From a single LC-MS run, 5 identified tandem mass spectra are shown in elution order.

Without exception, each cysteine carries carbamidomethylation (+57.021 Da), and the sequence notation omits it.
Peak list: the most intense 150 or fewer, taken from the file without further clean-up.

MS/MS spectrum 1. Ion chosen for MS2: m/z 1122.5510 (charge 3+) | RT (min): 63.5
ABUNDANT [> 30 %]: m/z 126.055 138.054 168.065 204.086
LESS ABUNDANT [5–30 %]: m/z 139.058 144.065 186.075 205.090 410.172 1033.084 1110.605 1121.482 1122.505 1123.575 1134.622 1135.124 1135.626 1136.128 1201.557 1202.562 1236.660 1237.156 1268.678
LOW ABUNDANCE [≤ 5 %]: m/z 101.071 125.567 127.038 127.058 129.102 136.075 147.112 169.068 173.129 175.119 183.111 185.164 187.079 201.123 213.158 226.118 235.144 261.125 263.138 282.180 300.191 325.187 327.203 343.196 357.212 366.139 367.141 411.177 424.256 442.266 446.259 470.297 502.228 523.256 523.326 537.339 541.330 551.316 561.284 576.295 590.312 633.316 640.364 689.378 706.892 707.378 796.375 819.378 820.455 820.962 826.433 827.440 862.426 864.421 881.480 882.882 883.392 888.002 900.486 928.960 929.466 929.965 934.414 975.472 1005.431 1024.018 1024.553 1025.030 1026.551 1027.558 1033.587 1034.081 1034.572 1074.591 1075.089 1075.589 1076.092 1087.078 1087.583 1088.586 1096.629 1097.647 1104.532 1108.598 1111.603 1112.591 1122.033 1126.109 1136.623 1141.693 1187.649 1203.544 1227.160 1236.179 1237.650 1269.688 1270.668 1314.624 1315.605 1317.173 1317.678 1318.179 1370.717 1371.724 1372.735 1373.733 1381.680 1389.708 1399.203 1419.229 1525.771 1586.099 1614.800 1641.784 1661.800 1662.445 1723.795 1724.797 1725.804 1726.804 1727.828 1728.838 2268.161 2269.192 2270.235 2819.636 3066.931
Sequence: VVTVAALGTN[Glycan:HexNAc4Hex3]ISIHKDEIGK via the M+2 peak
Confidence: very likely
Modifications: an N-glycan of composition HexNAc4Hex3 on N10; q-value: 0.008; Observed mass: 3364.631 Da (M+2 peak)
Fragment annotation: 204.086 [HexNAc]; 138.054 [HexNAc fragment]; 168.065 [HexNAc-2H2O]; 186.075 [HexNAc-H2O]; 1135.124 [Y1²⁺+i]; 1135.626 [Y1²⁺+2i]; 1134.622 [Y1²⁺]; 144.065 [HexNAc fragment]; 205.090 [HexNAc+i]; 1236.660 [y11-NH3]; 1136.128 [Y1²⁺+3i]; 139.058 [HexNAc fragment+i]; 1033.084 [Y0²⁺]; 366.139 [HexHexNAc]; 1033.587 [Y0²⁺+i]; 1034.081 [Y0²⁺+2i]; 129.102 [y1-H2O]; 187.079 [HexNAc-H2O+i]; 169.068 [HexNAc-2H2O+i]; 826.433 [y7]; 827.440 [y7+i]; 1317.678 [Y3²⁺+i]; 282.180 [b3-H2O]; 541.330 [b6]; 201.123 [int(VT)]; 561.284 [y5]; 446.259 [y4]; 689.378 [y6]; 1317.173 [Y3²⁺]; 300.191 [int(VTV)]; 173.129 [int(VT-CO)]; 1318.179 [Y3²⁺+2i]; 183.111 [int(VT-H2O)]; 343.196 [int(TVAA)]; 367.141 [HexHexNAc+i]

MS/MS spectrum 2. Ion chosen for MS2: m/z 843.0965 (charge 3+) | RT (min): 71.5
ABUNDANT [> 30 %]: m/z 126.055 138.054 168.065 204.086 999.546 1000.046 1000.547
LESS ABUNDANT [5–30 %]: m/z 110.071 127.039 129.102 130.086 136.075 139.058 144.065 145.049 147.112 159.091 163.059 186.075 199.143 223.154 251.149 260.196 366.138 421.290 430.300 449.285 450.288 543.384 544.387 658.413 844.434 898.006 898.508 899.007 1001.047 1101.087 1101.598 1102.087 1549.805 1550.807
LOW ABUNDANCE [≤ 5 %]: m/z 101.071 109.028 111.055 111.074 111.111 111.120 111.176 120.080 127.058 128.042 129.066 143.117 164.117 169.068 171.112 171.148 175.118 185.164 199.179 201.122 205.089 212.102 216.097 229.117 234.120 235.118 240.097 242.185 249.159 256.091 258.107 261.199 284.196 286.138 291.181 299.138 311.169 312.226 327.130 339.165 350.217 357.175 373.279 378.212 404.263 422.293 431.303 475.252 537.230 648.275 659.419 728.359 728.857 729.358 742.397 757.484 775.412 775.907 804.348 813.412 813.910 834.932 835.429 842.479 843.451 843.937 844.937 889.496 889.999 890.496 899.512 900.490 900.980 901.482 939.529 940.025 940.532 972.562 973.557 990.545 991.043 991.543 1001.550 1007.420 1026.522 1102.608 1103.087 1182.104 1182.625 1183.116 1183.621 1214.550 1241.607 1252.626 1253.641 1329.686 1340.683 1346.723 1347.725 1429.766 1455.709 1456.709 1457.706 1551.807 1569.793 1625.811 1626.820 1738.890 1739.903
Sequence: VVLHPN[Glycan:HexNAc2Hex2]YSQVDIGLIK via the M+2 peak
Confidence: very likely
Modifications: an N-glycan of composition HexNAc2Hex2 on N6; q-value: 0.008; Observed mass: 2526.268 Da (M+2 peak)
Fragment annotation: 138.054 [HexNAc fragment]; 204.086 [HexNAc]; 1000.046 [Y1²⁺+i]; 168.065 [HexNAc-2H2O]; 999.546 [Y1²⁺]; 1000.547 [Y1²⁺+2i]; 110.071 [imm. H]; 449.285 [b4]; 186.075 [HexNAc-H2O]; 421.290 [a4]; 543.384 [y5]; 1001.047 [Y1²⁺+3i]; 147.112 [y1]; 260.196 [y2]; 430.300 [y4]; 898.508 [Y0²⁺+i]; 136.075 [imm. Y]; 898.006 [Y0²⁺]; 1101.598 [Y2²⁺+i]; 129.102 [y1-H2O]; 144.065 [HexNAc fragment]; 139.058 [HexNAc fragment+i]; 199.143 [b2]; 1101.087 [Y2²⁺]; 366.138 [HexHexNAc]; 450.288 [b4+i]; 899.007 [Y0²⁺+2i]; 544.387 [y5+i]; 130.086 [y1-NH3]; 223.154 [int(LH-CO)]; 251.149 [int(LH)]; 658.413 [y6]; 205.089 [HexNAc+i]; 171.148 [a2]; 169.068 [HexNAc-2H2O+i]; 422.293 [a4+i]; 1346.723 [y12]; 1347.725 [y12+i]; 201.122 [int(DI-CO)]; 972.562 [y9]; 431.303 [y4+i]; 899.512 [Y0²⁺+3i]; 284.196 [int(IGL)]; 757.484 [y7]; 101.071 [imm. Q]; 373.279 [y3]; 242.185 [y2-H2O]; 235.118 [int(HP)]; 659.419 [y6+i]; 1252.626 [b11]; 216.097 [int(SQ)]; 1182.104 [Y3²⁺]; 973.557 [y9+i]; 312.226 [b3]; 111.074 [imm. H+i]; 212.102 [int(PN)]; 261.199 [y2+i]; 350.217 [int(VLH)]; 286.138 [int(DIG)]; 171.112 [int(IG)]; 742.397 [y13²⁺]; 143.117 [int(IG-CO)]; 229.117 [int(DI)]

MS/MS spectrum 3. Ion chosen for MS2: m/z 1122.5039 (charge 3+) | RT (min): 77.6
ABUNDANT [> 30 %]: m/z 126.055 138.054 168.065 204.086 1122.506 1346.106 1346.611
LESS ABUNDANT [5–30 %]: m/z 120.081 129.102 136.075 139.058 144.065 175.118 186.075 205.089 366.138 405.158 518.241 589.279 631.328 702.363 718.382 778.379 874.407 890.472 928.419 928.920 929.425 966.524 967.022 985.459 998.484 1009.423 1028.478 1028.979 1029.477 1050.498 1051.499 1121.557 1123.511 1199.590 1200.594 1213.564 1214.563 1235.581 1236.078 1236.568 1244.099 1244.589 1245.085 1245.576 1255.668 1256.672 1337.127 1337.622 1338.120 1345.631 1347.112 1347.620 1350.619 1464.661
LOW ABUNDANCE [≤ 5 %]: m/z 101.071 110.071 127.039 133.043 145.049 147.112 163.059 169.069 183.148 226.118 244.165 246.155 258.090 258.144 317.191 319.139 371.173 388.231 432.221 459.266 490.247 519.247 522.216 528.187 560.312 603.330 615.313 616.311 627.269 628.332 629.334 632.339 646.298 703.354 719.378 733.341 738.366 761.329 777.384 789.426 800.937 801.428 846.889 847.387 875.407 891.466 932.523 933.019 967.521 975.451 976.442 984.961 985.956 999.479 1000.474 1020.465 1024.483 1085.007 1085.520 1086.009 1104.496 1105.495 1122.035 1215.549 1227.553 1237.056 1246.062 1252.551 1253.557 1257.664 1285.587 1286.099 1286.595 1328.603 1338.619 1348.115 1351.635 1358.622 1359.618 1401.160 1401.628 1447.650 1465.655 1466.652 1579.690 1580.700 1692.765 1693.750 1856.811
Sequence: FGNLSLYLDNHYCTASATAAAAR with an N-glycan of about 876 Da, composition not settled, taking the precursor as the M+2 isotope peak
Confidence: very likely
Observed mass: 3364.490 Da
Fragment annotation: 138.054 [HexNAc fragment]; 204.086 [HexNAc]; 168.065 [HexNAc-2H2O]; 1345.631 [Y1²⁺]; 186.075 [HexNAc-H2O]; 366.138 [HexHexNAc]; 1244.099 [Y0²⁺]; 1028.979 [y19²⁺+i]; 1213.564 [y12]; 1050.498 [y11]; 175.118 [y1]; 144.065 [HexNAc fragment]; 1028.478 [y19²⁺]; 205.089 [HexNAc+i]; 928.920 [y17²⁺+i]; 139.058 [HexNAc fragment+i]; 120.081 [imm. F]; 928.419 [y17²⁺]; 1029.477 [y19²⁺+2i]; 985.459 [y18²⁺+i]; 718.382 [y8]; 929.425 [y17²⁺+2i]; 136.075 [imm. Y]; 1051.499 [y11+i]; 1214.563 [y12+i]; 778.379 [b7-NH3]; 1350.619 [y13]; 890.472 [y10]; 1464.661 [y14]; 110.071 [imm. H]; 560.312 [y6]; 1465.655 [y14+i]; 632.339 [b6]; 432.221 [b4]; 789.426 [y9]; 528.187 [Hex2HexNAc]; 984.961 [y18²⁺]; 846.889 [y16²⁺]; 317.191 [y3]; 1856.811 [b16]; 169.069 [HexNAc-2H2O+i]; 847.387 [y16²⁺+i]; 615.313 [b6-NH3]; 319.139 [b3]; 459.266 [y5]; 1579.690 [y15]; 133.043 [imm. C(cam)]; 1580.700 [y15+i]; 388.231 [y4]; 1692.765 [y16]; 777.384 [b7-H2O]; 1447.650 [y14-NH3]; 1466.652 [y14+2i]; 985.956 [y18²⁺+2i]; 976.442 [y18-NH3²⁺]; 246.155 [y2]; 616.311 [b6-NH3+i]

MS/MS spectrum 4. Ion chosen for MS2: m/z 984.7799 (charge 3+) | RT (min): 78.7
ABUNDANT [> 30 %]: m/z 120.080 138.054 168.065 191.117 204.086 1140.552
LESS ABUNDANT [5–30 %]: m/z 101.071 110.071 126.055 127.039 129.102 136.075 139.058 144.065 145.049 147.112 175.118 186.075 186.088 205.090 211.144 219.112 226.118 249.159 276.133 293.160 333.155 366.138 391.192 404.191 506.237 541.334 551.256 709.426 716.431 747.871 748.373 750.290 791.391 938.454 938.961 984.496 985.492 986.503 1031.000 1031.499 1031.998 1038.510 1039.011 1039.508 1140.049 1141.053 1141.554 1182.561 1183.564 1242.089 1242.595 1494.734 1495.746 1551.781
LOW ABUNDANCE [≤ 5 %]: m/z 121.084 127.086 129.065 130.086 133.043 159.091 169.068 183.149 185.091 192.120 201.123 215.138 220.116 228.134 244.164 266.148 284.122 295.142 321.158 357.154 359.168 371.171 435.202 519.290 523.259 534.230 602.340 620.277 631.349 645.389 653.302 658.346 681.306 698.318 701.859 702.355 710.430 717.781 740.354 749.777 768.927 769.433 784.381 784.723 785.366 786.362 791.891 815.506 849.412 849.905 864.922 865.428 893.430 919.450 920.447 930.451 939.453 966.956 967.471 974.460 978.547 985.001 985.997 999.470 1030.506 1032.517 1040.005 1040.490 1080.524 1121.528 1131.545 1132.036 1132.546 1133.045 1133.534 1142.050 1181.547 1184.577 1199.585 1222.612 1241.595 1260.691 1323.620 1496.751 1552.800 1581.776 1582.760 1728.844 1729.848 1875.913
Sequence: AFGQFFSPGEVIYNKTDR carrying about 876 Da of N-glycan of unsettled composition
Confidence: very likely
Observed mass: 2951.318 Da
Fragment annotation: 138.054 [HexNAc fragment]; 204.086 [HexNAc]; 168.065 [HexNAc-2H2O]; 120.080 [imm. F]; 191.117 [a2]; 1140.552 [Y1²⁺+i]; 219.112 [b2]; 1141.053 [Y1²⁺+2i]; 1140.049 [Y1²⁺]; 186.075 [HexNAc-H2O]; 366.138 [HexHexNAc]; 136.075 [imm. Y]; 175.118 [y1]; 333.155 [int(FGQ)]; 1141.554 [Y1²⁺+3i]; 101.071 [imm. Q]; 404.191 [b4]; 186.088 [int(GQ)]; 276.133 [b3]; 144.065 [HexNAc fragment]; 139.058 [HexNAc fragment+i]; 551.256 [b5]; 1039.011 [Y0²⁺+i]; 1039.508 [Y0²⁺+2i]; 205.090 [HexNAc+i]; 1242.595 [Y2²⁺+2i]; 1242.089 [Y2²⁺+i]; 391.192 [y3]; 1038.510 [Y0²⁺]; 1241.595 [Y2²⁺]; 121.084 [imm. F+i]; 192.120 [a2+i]; 1040.005 [Y0²⁺+3i]; 220.116 [b2+i]; 295.142 [int(FF)]; 785.366 [b7]; 534.230 [b5-NH3]; 519.290 [y4]; 169.068 [HexNAc-2H2O+i]; 786.362 [b7+i]; 681.306 [b6-NH3]; 284.122 [int(PGE)]; 185.091 [int(SP)]

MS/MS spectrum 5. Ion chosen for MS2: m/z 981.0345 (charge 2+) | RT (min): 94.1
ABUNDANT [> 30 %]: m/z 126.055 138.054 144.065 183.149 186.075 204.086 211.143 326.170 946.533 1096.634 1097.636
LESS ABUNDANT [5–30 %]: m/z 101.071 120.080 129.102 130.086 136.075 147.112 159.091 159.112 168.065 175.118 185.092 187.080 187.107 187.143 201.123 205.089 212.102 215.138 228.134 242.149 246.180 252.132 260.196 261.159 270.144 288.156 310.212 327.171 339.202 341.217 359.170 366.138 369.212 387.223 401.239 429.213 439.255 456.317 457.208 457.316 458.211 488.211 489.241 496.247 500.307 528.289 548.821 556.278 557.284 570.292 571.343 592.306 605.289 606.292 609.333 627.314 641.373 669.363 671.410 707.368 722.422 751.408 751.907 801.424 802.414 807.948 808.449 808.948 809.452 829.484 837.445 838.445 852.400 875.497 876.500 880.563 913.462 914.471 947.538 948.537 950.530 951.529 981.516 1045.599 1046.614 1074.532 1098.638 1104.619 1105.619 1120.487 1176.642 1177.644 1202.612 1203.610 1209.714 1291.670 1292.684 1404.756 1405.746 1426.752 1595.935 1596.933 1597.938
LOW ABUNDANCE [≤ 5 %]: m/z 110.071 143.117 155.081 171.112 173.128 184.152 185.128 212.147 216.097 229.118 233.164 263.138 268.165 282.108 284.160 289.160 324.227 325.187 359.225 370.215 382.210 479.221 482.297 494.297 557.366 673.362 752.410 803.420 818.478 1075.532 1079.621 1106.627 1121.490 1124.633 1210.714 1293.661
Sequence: VTSVIPGLNNIIDIK with O-linked sugar of composition HexNAc1Hex1 (+365.132 Da) (unlocalised)
Confidence: very likely
Observed mass: 1960.054 Da
Fragment annotation: 204.086 [HexNAc]; 186.075 [HexNAc-H2O]; 1096.634 [y10]; 138.054 [HexNAc fragment]; 144.065 [HexNAc fragment]; 1097.636 [y10+i]; 366.138 [HexHexNAc]; 1596.933 [Y0+i]; 1595.935 [Y0]; 168.065 [HexNAc-2H2O]; 369.212 [b4-H2O]; 270.144 [b3-H2O]; 147.112 [y1]; 387.223 [b4]; 609.333 [int(PGLNNI)]; 129.102 [y1-H2O]; 1597.938 [Y0+2i]; 1098.638 [y10+2i]; 201.123 [b2]; 130.086 [y1-NH3]; 205.089 [HexNAc+i]; 401.239 [int(TSVI)]; 548.821 [y10²⁺]; 288.156 [b3]; 1209.714 [y11]; 341.217 [int(NII)]; 187.080 [HexNAc-H2O+i]; 496.247 [int(PGLNN)]; 310.212 [int(VIP)]; 260.196 [y2]; 500.307 [b5]; 359.225 [a4]; 268.165 [int(IPG)]; 482.297 [b5-H2O]; 382.210 [int(PGLN)]; 1210.714 [y11+i]; 370.215 [b4-H2O+i]

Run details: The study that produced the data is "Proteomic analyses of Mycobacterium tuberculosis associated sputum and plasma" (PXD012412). Organisms in this study: Mycobacterium tuberculosis and Homo sapiens. Proteomic survey of sputum and blood plasma from people with active tuberculosis, latent tuberculosis and healthy individuals, aiming to find biomarkers that distinguish infection outcomes. Proteins digested by filter-aided sample preparation (FASP) with trypsin; shotgun LC-MS/MS on an Ultimate 3000 nano-LC coupled to a Q Exactive mass spectrometer, data-dependent acquisition. Recorded for this sample: extract: FASP tryptic digest. For digestion, trypsin was used. Mass spectrometer: Q Exactive. Fragmentation method: HCD.